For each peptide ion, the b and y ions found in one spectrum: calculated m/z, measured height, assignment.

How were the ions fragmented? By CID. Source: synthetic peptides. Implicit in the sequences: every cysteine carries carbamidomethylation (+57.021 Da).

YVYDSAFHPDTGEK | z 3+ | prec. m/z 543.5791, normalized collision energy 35
	167.092	0.01 [y3++]
	263.139	0.08 [b2]
	275.129	0.01 [y5++]
	276.155	0.01 [y2]
	323.656	0.01 [y6++]
	333.177	0.01 [y3]
	392.185	0.01 [y7++]
	426.202	0.01 [b3]
	434.225	0.01 [y4]
	465.719	0.01 [y8++]
	492.217	0.01 [b8++]
	501.238	0.01 [y9++]
	549.251	0.01 [y5]
	598.256	0.01 [b10++]
	602.267	0.05 [y11++]
	628.261	0.01 [b5]
	646.304	0.02 [y6]
	648.780	0.01 [b11++]
	683.799	1.00 [y12++]
	699.298	0.01 [b6]
	733.333	0.03 [y13++]
	741.812	0.01 [b13++]
	783.363	0.01 [y7]
	846.367	0.01 [b7]
	930.432	0.01 [y8]
	983.426	0.01 [b8]
	1001.469	0.01 [y9]
	1088.501	0.01 [y10]
	1203.528	0.01 [y11]

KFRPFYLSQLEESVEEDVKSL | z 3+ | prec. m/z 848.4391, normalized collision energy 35
	265.166	0.01 [b4++]
	276.171	0.01 [b2]
	281.166	0.01 [y5++]
	347.229	0.08 [y3]
	410.208	0.01 [y7++]
	420.232	0.01 [b6++]
	432.272	0.02 [b3]
	446.297	0.06 [y4]
	476.774	0.01 [b7++]
	503.259	0.01 [y9++]
	520.290	0.02 [b8++]
	529.325	0.01 [b4]
	561.324	0.04 [y5]
	567.780	0.01 [y10++]
	584.319	0.06 [b9++]
	632.301	0.03 [y11++]
	640.861	0.18 [b10++]
	676.393	0.02 [b5]
	690.367	0.08 [y6]
	705.382	0.20 [b11++]
	752.872	0.01 [y13++]
	769.904	0.23 [b12++]
	813.420	0.14 [b13++]
	819.409	0.18 [y7]
	839.456	0.03 [b6]
	852.931	0.01 [y15++]
	862.954	0.19 [b14++]
	918.478	0.09 [y8]
	927.475	0.19 [b15++]
	934.462	0.01 [y16++]
	952.540	0.05 [b7]
	991.997	0.15 [b16++]
	1005.510	0.12 [y9]
	1039.572	0.02 [b8]
	1049.510	0.45 [b17++]
	1056.523	0.02 [y18++]
	1099.044	1.00 [b18++]
	1134.552	0.12 [y10]
	1134.573	0.12 [y19++]
	1163.092	0.48 [b19++]
	1167.631	0.03 [b9]
	1206.608	0.05 [b20++]
	1208.108	0.04 [y20++]
	1263.595	0.09 [y11]
	1280.715	0.02 [b10]
	1376.679	0.03 [y12]
	1409.758	0.01 [b11]
	1504.738	0.01 [y13]
	1538.800	0.01 [b12]
	1591.770	0.01 [y14]
	1625.832	0.01 [b13]
	1704.854	0.01 [y15]
	1724.901	0.01 [b14]
	1853.943	0.01 [b15]
	1982.986	0.01 [b16]

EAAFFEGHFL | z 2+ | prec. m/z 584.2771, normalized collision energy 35
	201.087	0.03 [b2]
	272.124	0.05 [b3]
	279.170	0.02 [y2]
	375.184	0.01 [y6++]
	416.229	0.04 [y3]
	419.193	0.06 [b4]
	445.196	0.01 [b8++]
	448.719	0.16 [y7++]
	473.251	0.40 [y4]
	484.237	0.10 [y8++]
	518.730	0.13 [b9++]
	566.261	0.17 [b5]
	602.293	0.54 [y5]
	695.304	0.04 [b6]
	749.362	1.00 [y6]
	752.325	0.01 [b7]
	889.384	0.02 [b8]
	896.430	0.18 [y7]
	967.467	0.10 [y8]
	1036.452	0.01 [b9]
	1038.504	0.01 [y9]

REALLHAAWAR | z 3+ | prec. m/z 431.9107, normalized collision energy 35
	143.579	0.01 [b2++]
	175.119	0.06 [y1]
	179.098	0.01 [b3++]
	235.640	0.01 [b4++]
	246.156	0.03 [y2]
	252.140	0.01 [y4++]
	286.151	0.02 [b2]
	287.658	0.01 [y5++]
	292.182	0.02 [b5++]
	356.188	0.53 [y6++]
	360.711	0.82 [b6++]
	412.730	0.09 [y7++]
	431.748	0.01 [b8++]
	432.235	0.01 [y3]
	469.272	0.02 [y8++]
	470.272	0.15 [b4]
	503.272	0.57 [y4]
	524.788	0.05 [b9++]
	560.307	0.06 [b10++]
	569.312	0.03 [y10++]
	574.310	0.93 [y5]
	583.356	1.00 [b5]
	711.369	0.08 [y6]
	720.415	0.02 [b6]
	791.452	0.01 [b7]
	824.453	0.01 [y7]
	862.489	0.01 [b8]
	937.537	0.01 [y8]
	1008.574	0.01 [y9]

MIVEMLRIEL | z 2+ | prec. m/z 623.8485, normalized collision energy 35
	245.132	0.12 [b2]
	261.145	0.04 [y2]
	322.211	0.01 [y5++]
	344.200	0.06 [b3]
	374.229	0.07 [y3]
	387.731	0.01 [y6++]
	437.238	0.06 [b7++]
	452.252	0.01 [y7++]
	473.243	0.06 [b4]
	493.780	0.08 [b8++]
	501.786	0.11 [y8++]
	530.330	0.21 [y4]
	558.301	1.00 [b9++]
	558.328	1.00 [y9++]
	604.283	0.08 [b5]
	643.414	0.12 [y5]
	717.367	0.11 [b6]
	774.454	0.10 [y6]
	873.469	0.21 [b7]
	903.497	0.13 [y7]
	986.553	0.22 [b8]
	1002.565	0.23 [y8]
	1115.595	0.10 [b9]
	1115.649	0.10 [y9]

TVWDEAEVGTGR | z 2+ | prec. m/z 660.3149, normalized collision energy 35
	201.123	0.04 [b2]
	232.140	0.03 [y2]
	333.188	0.09 [y3]
	345.182	0.01 [y7++]
	387.203	0.03 [b3]
	390.210	0.41 [y4]
	467.217	0.01 [y9++]
	489.278	0.21 [y5]
	502.230	0.05 [b4]
	560.257	1.00 [y10++]
	609.791	0.02 [y11++]
	618.321	0.16 [y6]
	631.272	0.12 [b5]
	689.358	0.13 [y7]
	702.309	0.05 [b6]
	818.400	0.08 [y8]
	831.352	0.10 [b7]
	930.420	0.17 [b8]
	933.427	0.14 [y9]
	987.442	0.05 [b9]
	1088.490	0.04 [b10]
	1119.506	0.36 [y10]
	1145.511	0.01 [b11]

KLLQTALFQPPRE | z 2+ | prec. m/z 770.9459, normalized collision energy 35
	242.186	0.02 [b2]
	304.162	0.03 [y2]
	328.211	0.01 [b6++]
	355.270	0.05 [b3]
	384.753	0.01 [b7++]
	387.201	0.01 [y6++]
	401.214	0.05 [y3]
	458.287	0.01 [b8++]
	479.261	0.01 [y8++]
	483.329	0.03 [b4]
	498.267	1.00 [y4]
	522.316	0.01 [b9++]
	584.377	0.05 [b5]
	593.814	0.01 [y10++]
	619.369	0.01 [b11++]
	626.326	0.26 [y5]
	650.356	0.01 [y11++]
	655.414	0.08 [b6]
	697.419	0.29 [b12++]
	706.898	0.06 [y12++]
	768.498	0.01 [b7]
	773.394	0.02 [y6]
	886.478	0.36 [y7]
	915.566	0.18 [b8]
	957.515	0.32 [y8]
	1043.625	0.62 [b9]
	1058.563	0.40 [y9]
	1140.678	0.03 [b10]
	1186.621	0.26 [y10]
	1237.730	0.01 [b11]
	1299.706	0.21 [y11]
	1393.831	0.01 [b12]
	1412.790	0.09 [y12]

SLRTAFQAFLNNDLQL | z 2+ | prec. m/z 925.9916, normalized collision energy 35
	260.160	0.01 [y2]
	357.224	0.07 [b3]
	373.245	0.03 [y3]
	438.240	0.01 [b8++]
	458.272	0.06 [b4]
	488.271	0.02 [y4]
	529.309	0.11 [b5]
	568.317	0.03 [b10++]
	602.314	0.06 [y5]
	625.338	0.01 [b11++]
	676.378	0.28 [b6]
	682.359	0.04 [b12++]
	716.357	0.24 [y6]
	739.873	0.12 [b13++]
	796.415	0.23 [b14++]
	804.436	0.56 [b7]
	825.934	0.09 [y14++]
	829.441	0.44 [y7]
	860.444	1.00 [b15++]
	875.473	0.65 [b8]
	882.476	0.03 [y15++]
	976.510	0.28 [y8]
	1022.542	0.81 [b9]
	1047.547	0.19 [y9]
	1135.626	0.88 [b10]
	1175.605	0.13 [y10]
	1249.669	0.29 [b11]
	1322.674	0.08 [y11]
	1363.712	0.14 [b12]
	1393.711	0.02 [y12]
	1478.739	0.14 [b13]
	1494.759	0.04 [y13]
	1591.823	0.42 [b14]
	1650.860	0.01 [y14]
	1719.881	0.01 [b15]

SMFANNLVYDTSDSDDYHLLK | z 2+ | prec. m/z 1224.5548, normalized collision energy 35
	366.148	0.01 [b3]
	373.281	0.01 [y3]
	437.185	0.01 [b4]
	510.340	0.04 [y4]
	551.228	0.01 [b5]
	647.302	0.03 [y11++]
	665.271	0.01 [b6]
	673.403	0.11 [y5]
	778.355	0.08 [b7]
	786.347	0.01 [y13++]
	788.430	0.08 [y6]
	835.881	0.01 [y14++]
	877.424	0.07 [b8]
	892.423	0.01 [y15++]
	903.457	0.04 [y7]
	949.444	0.01 [y16++]
	990.489	0.22 [y8]
	1006.466	0.09 [y17++]
	1038.418	0.01 [b18++]
	1040.487	0.04 [b9]
	1041.984	0.05 [y18++]
	1094.960	0.02 [b19++]
	1105.516	0.10 [y9]
	1155.514	0.06 [b10]
	1181.039	0.01 [y20++]
	1192.548	0.19 [y10]
	1256.562	0.03 [b11]
	1293.596	0.39 [y11]
	1343.594	0.01 [b12]
	1408.623	0.43 [y12]
	1458.621	0.05 [b13]
	1545.653	0.01 [b14]
	1571.686	1.00 [y13]
	1660.680	0.03 [b15]
	1670.754	0.42 [y14]
	1775.707	0.04 [b16]
	1783.839	0.10 [y15]
	1897.881	0.05 [y16]
	1938.770	0.01 [b17]

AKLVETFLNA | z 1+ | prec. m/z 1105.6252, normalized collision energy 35
	313.223	0.01 [b3]
	317.182	0.01 [y3]
	412.292	0.02 [b4]
	464.250	0.01 [y4]
	541.334	0.08 [b5]
	565.298	0.01 [y5]
	642.382	0.09 [b6]
	694.341	0.03 [y6]
	789.451	0.40 [b7]
	793.409	0.02 [y7]
	902.535	1.00 [b8]
	906.493	0.03 [y8]
	1016.578	0.66 [b9]
	1034.588	0.05 [y9]

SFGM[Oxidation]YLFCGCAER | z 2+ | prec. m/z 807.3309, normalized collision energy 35
	235.108	0.01 [b2]
	292.129	0.03 [b3]
	304.162	0.04 [y2]
	375.199	0.07 [y3]
	439.165	0.07 [b4]
	450.179	0.01 [y7++]
	535.229	0.06 [y4]
	588.252	0.03 [y9++]
	592.251	0.34 [y5]
	602.228	0.09 [b5]
	661.770	0.07 [y10++]
	690.281	0.42 [y11++]
	715.312	0.22 [b6]
	752.281	0.58 [y6]
	763.815	0.06 [y12++]
	862.380	0.12 [b7]
	899.350	1.00 [y7]
	1012.434	0.42 [y8]
	1022.411	0.11 [b8]
	1079.432	0.02 [b9]
	1175.497	0.27 [y9]
	1239.463	0.03 [b10]
	1310.500	0.04 [b11]
	1322.533	0.01 [y10]
	1379.554	0.04 [y11]
	1439.543	0.06 [b12]

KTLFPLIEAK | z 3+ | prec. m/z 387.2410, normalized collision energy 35
	147.113	0.02 [y1]
	172.121	0.01 [b3++]
	174.100	0.01 [y3++]
	218.150	0.07 [y2]
	230.642	0.10 [y4++]
	245.655	0.02 [b4++]
	287.184	0.01 [y5++]
	294.181	0.61 [b5++]
	335.710	0.70 [y6++]
	343.234	0.12 [b3]
	347.193	0.17 [y3]
	350.723	0.31 [b6++]
	407.265	0.07 [b7++]
	409.245	0.04 [y7++]
	460.277	1.00 [y4]
	471.787	0.08 [b8++]
	490.302	0.55 [b4]
	507.305	0.01 [b9++]
	516.310	0.01 [y9++]
	573.361	0.18 [y5]
	587.355	0.25 [b5]
	670.413	0.10 [y6]
	700.439	0.12 [b6]
	813.523	0.01 [b7]
	817.482	0.01 [y7]

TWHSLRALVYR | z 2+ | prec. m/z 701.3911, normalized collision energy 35
	288.134	0.05 [b2]
	311.190	0.02 [y5++]
	313.158	0.01 [b5++]
	338.182	0.15 [y2]
	389.240	0.04 [y6++]
	391.209	0.03 [b6++]
	425.193	0.28 [b3]
	426.727	0.08 [b7++]
	437.251	0.12 [y3]
	445.782	0.05 [y7++]
	483.269	0.14 [b8++]
	489.298	0.11 [y8++]
	512.225	0.07 [b4]
	532.804	0.15 [b9++]
	550.335	0.14 [y4]
	557.828	1.00 [y9++]
	614.335	0.17 [b10++]
	621.372	0.40 [y5]
	625.309	0.08 [b5]
	650.867	0.27 [y10++]
	777.473	0.10 [y6]
	781.410	0.15 [b6]
	852.448	0.11 [b7]
	890.557	0.08 [y7]
	965.532	0.21 [b8]
	977.589	0.09 [y8]
	1064.600	0.46 [b9]
	1114.648	0.02 [y9]
	1227.663	0.76 [b10]